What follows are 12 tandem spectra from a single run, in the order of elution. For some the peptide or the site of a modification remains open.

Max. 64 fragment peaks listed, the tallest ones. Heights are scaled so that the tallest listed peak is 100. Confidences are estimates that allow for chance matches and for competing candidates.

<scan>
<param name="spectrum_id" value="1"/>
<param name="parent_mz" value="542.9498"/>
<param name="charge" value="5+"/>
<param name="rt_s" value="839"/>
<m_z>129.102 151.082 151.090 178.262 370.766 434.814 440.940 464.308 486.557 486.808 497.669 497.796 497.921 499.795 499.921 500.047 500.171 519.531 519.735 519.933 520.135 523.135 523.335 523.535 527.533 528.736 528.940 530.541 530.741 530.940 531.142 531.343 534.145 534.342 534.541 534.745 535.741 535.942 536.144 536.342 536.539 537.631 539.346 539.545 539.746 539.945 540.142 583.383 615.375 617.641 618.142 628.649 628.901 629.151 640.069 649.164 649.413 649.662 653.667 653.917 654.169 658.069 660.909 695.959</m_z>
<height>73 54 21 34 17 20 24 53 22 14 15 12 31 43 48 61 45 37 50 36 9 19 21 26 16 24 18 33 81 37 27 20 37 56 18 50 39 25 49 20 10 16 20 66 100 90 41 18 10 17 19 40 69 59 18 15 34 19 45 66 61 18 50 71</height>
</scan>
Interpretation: AKKRKKKSYTTPKKNKHKRKKV
ID confidence: possible
Runners-up: none found
Identified fragments:
p-NH3 5+ 13C	539.75
p-NH3 5+ 13C2	539.95
y11 2+	695.96
p-NH3 5+	539.55
y11 3+	464.31
b11 2+	660.91
p-NH3 5+ 13C3	540.14
b11 3+	440.94
b7 2+	434.81
p-H2O 5+	539.35
y9 2+	583.38
b6 2+	370.77

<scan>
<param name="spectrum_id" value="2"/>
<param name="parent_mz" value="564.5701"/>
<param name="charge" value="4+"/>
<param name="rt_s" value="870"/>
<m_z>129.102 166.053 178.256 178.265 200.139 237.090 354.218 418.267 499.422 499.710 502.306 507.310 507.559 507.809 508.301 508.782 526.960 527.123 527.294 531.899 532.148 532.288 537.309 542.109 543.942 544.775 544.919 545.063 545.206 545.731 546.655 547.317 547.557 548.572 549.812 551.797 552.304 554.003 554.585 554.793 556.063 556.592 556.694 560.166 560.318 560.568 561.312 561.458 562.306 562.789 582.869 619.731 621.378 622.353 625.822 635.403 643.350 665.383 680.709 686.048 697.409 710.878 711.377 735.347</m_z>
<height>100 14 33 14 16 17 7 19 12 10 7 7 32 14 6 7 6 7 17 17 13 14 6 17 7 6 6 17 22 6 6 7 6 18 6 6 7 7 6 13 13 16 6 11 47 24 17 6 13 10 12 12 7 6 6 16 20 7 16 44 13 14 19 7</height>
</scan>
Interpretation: AKKHNKKGLKKMQANNAKAM(+15.99)
ID confidence: probable
Runners-up: none found
Identified fragments:
p-NH3 4+	560.32
y18 3+	686.05
p-NH3 4+ 13C	560.57
y17 3+	643.35
b7 2+	418.27
y13 2+ 13C	711.38
p-CH4SO 4+	548.57
y2	237.09
b2	200.14
y13 2+	710.88
y1	166.05
b5-NH3	562.31
b19 3+	697.41
y7	735.35
b6 2+	354.22
y11 2+	625.82
internal KKHN	508.30

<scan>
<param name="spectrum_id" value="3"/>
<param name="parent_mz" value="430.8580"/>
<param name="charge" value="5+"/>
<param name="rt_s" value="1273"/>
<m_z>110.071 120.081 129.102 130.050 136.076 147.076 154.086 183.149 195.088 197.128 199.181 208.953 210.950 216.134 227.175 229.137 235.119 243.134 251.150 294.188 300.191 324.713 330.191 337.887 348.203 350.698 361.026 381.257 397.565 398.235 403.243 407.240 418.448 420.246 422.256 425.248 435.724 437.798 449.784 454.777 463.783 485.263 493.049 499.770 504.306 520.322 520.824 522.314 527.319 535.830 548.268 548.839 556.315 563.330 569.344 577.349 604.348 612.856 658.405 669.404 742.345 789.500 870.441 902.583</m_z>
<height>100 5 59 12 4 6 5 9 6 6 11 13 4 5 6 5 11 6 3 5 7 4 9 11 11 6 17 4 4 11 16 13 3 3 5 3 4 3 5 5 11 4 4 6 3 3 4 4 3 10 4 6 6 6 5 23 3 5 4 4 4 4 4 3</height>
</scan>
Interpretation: HPLHSKIIIIKKGHAKDSQ
ID confidence: confident
Runners-up: none found
Identified fragments:
immonium H	110.07
b7 2+	407.24
y1-NH3	130.05
b7-H2O 2+	398.24
b2	235.12
b8 2+	463.78
b3	348.20
internal II-CO	199.18
b3-H2O	330.19
y9 2+	499.77
b6 2+	350.70
b4 2+	243.13
internal GH	195.09
y10 2+	556.32
y1	147.08
internal II	227.18
internal PLHSK	563.33
internal SK	216.13
b8-H2O 2+	454.78
y11 2+	612.86
y8 2+	435.72
y7	742.35
y8	870.44
y5	548.27
y12 2+	669.40
b9 2+ 13C	520.82
b4	485.26
internal LH	251.15
b9 2+	520.32
y11-NH3 2+	604.35

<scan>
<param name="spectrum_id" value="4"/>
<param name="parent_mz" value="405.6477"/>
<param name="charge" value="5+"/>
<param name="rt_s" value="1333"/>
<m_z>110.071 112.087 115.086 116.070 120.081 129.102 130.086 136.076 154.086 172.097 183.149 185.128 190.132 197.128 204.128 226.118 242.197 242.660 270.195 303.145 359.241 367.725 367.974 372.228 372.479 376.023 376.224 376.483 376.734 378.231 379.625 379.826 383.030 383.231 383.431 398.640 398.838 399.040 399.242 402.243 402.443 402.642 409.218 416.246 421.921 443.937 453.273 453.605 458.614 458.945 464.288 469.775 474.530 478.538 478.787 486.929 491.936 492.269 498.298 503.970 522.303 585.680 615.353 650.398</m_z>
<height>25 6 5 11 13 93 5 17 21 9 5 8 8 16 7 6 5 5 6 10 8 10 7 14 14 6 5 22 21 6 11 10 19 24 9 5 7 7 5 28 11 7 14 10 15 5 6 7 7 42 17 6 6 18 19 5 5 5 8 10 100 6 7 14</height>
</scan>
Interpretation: RIHTVRVRGGNKKYRAL
ID confidence: probable
Runners-up: none found
Identified fragments:
y4	522.30
b12 3+	458.95
p-NH3 5+	402.24
immonium H	110.07
immonium Y	136.08
y5	650.40
p-NH3 5+ 13C	402.44
b11 3+	416.25
y2-H2O	185.13
y3	359.24
p-NH3 5+ 13C2	402.64
b3 2+	204.13
b11-NH3 2+	615.35
immonium R-NH3	112.09
b2	270.20
y15 3+	585.68
b10 3+	378.23
a2	242.20

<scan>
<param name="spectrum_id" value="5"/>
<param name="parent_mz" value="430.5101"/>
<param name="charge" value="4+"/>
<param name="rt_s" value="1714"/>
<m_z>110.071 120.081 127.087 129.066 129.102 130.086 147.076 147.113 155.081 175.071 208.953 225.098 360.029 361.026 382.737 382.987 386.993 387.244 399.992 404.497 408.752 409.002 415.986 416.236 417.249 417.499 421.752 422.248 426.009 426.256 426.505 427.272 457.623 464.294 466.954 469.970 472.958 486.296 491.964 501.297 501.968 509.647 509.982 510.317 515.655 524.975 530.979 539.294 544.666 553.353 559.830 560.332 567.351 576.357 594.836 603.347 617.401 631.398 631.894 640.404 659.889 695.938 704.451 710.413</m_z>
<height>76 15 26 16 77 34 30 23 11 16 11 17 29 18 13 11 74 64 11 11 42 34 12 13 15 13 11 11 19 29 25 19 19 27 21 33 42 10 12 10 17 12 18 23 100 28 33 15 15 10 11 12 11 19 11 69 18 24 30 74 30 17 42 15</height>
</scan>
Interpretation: SSHKTFRIKRFLAK
ID confidence: probable
Runners-up: none found
Identified fragments:
y12 3+	515.66
y1-H2O	129.10
immonium H	110.07
y10 2+	640.40
y12 4+	386.99
y12 4+ 13C	387.24
y13 4+	408.75
y11 2+	704.45
y13 4+ 13C	409.00
y1-NH3	130.09
y11 3+	469.97
y10-NH3 2+	631.89
a2	147.08
p-NH3 4+	426.26
b13 3+	524.98
p-NH3 4+ 13C	426.51
y10-H2O 2+	631.40
y1	147.11
p-H2O 4+	426.01
y10 3+	427.27
y11-NH3 2+	695.94
b2	175.07
y13 3+	544.67
immonium F	120.08
b12 3+	501.30

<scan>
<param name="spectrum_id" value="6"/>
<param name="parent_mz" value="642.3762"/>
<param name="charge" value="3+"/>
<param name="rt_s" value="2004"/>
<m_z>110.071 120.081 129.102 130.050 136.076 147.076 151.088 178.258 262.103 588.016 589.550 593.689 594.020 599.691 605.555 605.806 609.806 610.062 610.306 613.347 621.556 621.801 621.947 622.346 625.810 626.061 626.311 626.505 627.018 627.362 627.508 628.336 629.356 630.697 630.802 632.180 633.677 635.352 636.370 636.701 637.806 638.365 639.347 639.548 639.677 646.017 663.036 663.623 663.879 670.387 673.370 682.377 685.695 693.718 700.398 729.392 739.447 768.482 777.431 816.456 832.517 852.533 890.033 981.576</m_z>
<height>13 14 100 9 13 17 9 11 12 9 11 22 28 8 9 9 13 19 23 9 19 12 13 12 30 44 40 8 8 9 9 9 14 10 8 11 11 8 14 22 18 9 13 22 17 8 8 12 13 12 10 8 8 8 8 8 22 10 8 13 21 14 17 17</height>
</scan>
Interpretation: IQRDILLEKKKVAQDQ
ID confidence: probable
Runners-up: none found
Identified fragments:
p-NH3 3+	636.70
b6	739.45
b14 2+	832.52
b15 2+	890.03
b8	981.58
y1	147.08
b7	852.53
p-H2O 3+	636.37
y7	816.46
y2	262.10
b13 2+	768.48
y1-NH3	130.05

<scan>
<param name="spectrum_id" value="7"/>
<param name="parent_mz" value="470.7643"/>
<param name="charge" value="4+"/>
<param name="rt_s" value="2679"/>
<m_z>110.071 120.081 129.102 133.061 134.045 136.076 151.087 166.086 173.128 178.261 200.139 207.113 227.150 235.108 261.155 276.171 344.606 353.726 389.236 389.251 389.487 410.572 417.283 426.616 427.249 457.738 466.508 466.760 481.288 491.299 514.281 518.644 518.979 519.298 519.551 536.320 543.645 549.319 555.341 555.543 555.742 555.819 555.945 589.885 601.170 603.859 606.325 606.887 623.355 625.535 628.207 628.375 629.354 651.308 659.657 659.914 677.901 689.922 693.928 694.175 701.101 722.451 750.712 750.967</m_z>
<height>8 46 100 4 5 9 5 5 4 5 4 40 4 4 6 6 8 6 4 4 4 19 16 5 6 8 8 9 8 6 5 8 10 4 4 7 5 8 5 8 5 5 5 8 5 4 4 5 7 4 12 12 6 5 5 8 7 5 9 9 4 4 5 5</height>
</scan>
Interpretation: SFKKSFKLSGFSFKKN
ID confidence: confident
Runners-up: none found
Identified fragments:
immonium F	120.08
a2	207.11
p-NH3 4+ 13C	466.76
p-NH3 4+	466.51
y14 3+	549.32
y8 2+	457.74
y4	536.32
y5	623.36
b11 2+	629.35
b4	491.30
y2	261.16
b7 2+	427.25
b10 2+	555.82
y9 2+	514.28
y5-NH3	606.33
b2	235.11
y1	133.06
y3	389.25
y4-NH3	519.30

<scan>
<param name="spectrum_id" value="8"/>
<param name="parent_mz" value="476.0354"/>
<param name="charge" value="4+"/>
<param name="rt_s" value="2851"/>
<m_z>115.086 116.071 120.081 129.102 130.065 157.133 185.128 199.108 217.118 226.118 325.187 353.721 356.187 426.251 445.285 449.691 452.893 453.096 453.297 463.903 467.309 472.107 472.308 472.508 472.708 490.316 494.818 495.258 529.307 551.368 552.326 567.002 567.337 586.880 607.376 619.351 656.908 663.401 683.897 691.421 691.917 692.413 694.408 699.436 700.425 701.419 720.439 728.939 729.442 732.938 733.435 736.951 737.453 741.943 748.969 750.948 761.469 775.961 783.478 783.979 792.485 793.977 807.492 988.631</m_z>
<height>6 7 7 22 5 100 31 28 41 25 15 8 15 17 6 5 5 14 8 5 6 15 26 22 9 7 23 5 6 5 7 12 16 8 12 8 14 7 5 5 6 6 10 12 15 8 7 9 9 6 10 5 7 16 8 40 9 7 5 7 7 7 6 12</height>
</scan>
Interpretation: ALLVRYTKKVPQVSTPT
ID confidence: probable
Runners-up: none found
Identified fragments:
a2	157.13
y2	217.12
b2	185.13
y2-H2O	199.11
internal VPQ	325.19
b12 2+	699.44
b10 2+	586.88
b13 2+	748.97
b14-NH3 2+	783.98
b14 2+	792.49
b14-H2O 2+	783.48

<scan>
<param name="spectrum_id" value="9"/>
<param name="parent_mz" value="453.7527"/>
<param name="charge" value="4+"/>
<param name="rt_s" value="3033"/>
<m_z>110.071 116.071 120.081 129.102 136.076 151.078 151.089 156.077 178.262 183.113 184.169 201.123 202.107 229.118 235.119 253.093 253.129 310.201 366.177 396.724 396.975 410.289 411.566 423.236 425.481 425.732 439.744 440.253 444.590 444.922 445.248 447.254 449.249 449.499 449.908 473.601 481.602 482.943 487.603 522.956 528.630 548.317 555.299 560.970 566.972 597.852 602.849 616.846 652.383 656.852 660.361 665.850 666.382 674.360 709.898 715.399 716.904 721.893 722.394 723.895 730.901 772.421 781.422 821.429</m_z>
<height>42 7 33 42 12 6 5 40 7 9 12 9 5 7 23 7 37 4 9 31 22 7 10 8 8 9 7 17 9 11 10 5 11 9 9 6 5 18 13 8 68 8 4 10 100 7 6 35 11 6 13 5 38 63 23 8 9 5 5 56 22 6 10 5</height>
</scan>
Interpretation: LDHIRALDRLQEVPH
ID confidence: confident
Runners-up: none found
Identified fragments:
y14 3+	566.97
y13 3+	528.63
immonium H	110.07
y1	156.08
b11 2+	666.38
y2	253.13
y13 4+	396.72
y2-H2O	235.12
y13 4+ 13C	396.98
b12 2+	730.90
y12 3+	482.94
b12 3+	487.60
p-H2O 4+	449.25
b11 3+ 13C	444.92
y11 3+	445.25
a2	201.12
b11 3+	444.59
y14 4+ 13C	425.73
p-NH3 4+	449.50
b3	366.18
y14 4+	425.48
y12-NH3 2+	715.40
y7 2+	439.74
internal DH	253.09
b2	229.12
b12-H2O 2+ 13C	722.39
b12-H2O 2+	721.89

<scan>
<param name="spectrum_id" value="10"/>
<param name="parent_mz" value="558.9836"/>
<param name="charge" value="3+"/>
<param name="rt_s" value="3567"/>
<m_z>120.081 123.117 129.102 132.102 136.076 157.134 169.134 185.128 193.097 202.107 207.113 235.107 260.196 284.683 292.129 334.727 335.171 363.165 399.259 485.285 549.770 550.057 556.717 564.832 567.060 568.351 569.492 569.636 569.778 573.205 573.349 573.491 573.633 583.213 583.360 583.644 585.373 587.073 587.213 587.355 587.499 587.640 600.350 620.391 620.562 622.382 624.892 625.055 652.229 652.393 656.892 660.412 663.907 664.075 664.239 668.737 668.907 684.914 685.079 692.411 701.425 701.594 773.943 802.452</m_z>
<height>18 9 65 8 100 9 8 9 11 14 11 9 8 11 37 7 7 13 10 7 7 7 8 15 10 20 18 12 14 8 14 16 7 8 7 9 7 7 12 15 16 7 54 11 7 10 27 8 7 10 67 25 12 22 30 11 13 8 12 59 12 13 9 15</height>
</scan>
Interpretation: AGYALAQM(+15.99)GRLKGPLL
ID confidence: confident
Runners-up: none found
Identified fragments:
immonium Y	136.08
y12 2+	656.89
y13 2+	692.41
y11 2+	600.35
b3	292.13
y12-CH4SO 2+	624.89
y13-CH4SO 2+	660.41
y11-CH4SO 2+	568.35
y15 2+	802.45
y10 2+	564.83
b4	363.17
y4	399.26
y14 2+	773.94
y1	132.10
a4	335.17

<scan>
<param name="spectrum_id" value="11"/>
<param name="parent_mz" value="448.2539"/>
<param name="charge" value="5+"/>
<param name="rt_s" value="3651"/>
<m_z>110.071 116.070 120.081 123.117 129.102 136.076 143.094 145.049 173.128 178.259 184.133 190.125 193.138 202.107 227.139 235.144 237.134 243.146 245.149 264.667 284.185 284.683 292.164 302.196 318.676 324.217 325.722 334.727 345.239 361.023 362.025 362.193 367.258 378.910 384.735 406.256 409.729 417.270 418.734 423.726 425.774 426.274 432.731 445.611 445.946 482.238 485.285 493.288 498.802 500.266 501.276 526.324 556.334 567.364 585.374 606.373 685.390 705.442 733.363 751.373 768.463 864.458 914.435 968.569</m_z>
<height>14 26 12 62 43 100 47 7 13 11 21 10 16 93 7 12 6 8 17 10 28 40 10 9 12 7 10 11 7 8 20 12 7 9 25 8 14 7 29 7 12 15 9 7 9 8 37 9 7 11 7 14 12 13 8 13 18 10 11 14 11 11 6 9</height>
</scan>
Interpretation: RKESYSIYVYKVLKQVHP
ID confidence: probable
Runners-up: none found
Identified fragments:
immonium Y	136.08
y1	116.07
b6	751.37
immonium H	110.07
y9 2+	556.33
b6-H2O	733.36
b7	864.46
b7 2+	432.73
b4	501.28
b7-H2O 2+	423.73

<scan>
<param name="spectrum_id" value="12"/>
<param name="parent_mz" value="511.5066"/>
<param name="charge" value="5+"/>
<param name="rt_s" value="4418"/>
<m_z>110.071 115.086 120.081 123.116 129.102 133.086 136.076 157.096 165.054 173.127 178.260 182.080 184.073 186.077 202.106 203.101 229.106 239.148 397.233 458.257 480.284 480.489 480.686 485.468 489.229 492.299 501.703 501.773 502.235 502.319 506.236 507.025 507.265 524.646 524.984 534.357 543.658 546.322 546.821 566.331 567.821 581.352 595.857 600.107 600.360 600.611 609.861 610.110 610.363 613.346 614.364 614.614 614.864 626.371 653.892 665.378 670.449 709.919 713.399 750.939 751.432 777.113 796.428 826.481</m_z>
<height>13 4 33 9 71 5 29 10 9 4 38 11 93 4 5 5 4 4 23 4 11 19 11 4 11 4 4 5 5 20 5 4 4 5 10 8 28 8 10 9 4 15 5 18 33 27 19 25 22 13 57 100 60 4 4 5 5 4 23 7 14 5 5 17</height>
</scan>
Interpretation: VGPDRLEKLKNVIHKIFSKFGK
ID confidence: possible
Runners-up: none found
Identified fragments:
a2	129.10
immonium F	120.08
y6	713.40
y7	826.48
immonium H	110.07
y9 2+ 13C	546.82
b2	157.10
y5	566.33
y9 2+	546.32
b5-H2O	507.27

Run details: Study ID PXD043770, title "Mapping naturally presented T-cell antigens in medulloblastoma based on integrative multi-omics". Sample origin: Homo sapiens. Experimental condition: material: brain tumor tissue; clinical group: medulloblastoma; extract: HLA class II immunoprecipitation (Tü39 and L243). These are peptides measured without any protease digest. The fragmentation method was HCD, and the measurements were made on Orbitrap Fusion Lumos.